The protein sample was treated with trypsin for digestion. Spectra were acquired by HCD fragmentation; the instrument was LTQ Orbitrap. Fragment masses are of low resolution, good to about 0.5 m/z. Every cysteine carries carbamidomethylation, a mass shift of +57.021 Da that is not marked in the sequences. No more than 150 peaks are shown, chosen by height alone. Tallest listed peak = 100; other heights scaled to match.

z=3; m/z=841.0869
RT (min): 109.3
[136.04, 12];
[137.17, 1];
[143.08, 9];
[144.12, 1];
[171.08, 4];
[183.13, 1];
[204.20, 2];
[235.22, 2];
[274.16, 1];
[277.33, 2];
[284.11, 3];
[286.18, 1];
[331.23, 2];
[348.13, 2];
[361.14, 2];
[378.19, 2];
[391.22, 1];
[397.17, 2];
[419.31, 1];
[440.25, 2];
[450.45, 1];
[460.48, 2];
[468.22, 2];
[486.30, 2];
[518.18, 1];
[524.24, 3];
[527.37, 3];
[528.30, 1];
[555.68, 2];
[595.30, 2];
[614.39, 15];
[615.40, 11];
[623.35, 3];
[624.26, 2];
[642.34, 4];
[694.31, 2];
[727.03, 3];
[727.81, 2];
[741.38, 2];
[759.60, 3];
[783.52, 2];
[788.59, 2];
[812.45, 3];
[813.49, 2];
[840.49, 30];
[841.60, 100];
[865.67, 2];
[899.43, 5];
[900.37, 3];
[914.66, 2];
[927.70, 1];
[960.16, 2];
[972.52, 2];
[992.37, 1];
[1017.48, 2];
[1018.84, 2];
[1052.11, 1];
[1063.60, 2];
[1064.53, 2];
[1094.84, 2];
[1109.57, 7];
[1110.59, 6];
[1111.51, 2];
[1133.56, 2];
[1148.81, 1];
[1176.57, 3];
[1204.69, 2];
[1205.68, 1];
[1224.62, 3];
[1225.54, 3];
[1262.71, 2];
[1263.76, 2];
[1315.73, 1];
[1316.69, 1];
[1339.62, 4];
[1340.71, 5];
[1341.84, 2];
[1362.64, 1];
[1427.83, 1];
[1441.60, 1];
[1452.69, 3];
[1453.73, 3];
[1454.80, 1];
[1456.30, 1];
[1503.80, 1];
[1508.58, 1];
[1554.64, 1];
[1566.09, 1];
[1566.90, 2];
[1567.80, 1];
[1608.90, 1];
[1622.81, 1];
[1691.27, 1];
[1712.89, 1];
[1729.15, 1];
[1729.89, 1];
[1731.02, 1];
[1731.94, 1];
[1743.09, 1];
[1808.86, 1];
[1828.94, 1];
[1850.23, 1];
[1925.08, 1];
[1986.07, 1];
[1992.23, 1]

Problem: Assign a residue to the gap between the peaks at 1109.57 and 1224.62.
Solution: The difference is 115.05, which corresponds to aspartate (D), residue mass 115.03.

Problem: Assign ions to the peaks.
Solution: 204.20 is y2, 440.25 is y4, 527.37 is y5, 642.34 is y6, 741.38 is y7, 812.45 is y8, 899.43 is y9, 450.45 is y9++, 1109.57 is y11, 1224.62 is y12, 1339.62 is y13, 1452.69 is y14, 727.03 is y14++, 783.52 is y15++, 914.66 is y17++, 1094.84 is y21++, 1176.57 is y22++, 1225.54 is y23++, 171.08 is b2, 694.31 is b7, 397.17 is b8++, 1622.81 is b15, 286.18 is y3-NH3, 143.08 is a2, 136.04 is imm(Y), 528.30 is y5 isotope, 813.49 is y8 isotope, 900.37 is y9 isotope, 1110.59 is y11 isotope, 1453.73 is y14 isotope

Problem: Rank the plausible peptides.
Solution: AVYSSADVYLLDDPLSAVDSHVGK (confident, 99%)

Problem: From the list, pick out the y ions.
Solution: y2, y4, y5, y6, y7, y8, y9, y11, y12, y13, y14, y15, y17, y21, y22 and y23.

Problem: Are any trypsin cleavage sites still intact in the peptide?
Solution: Zero.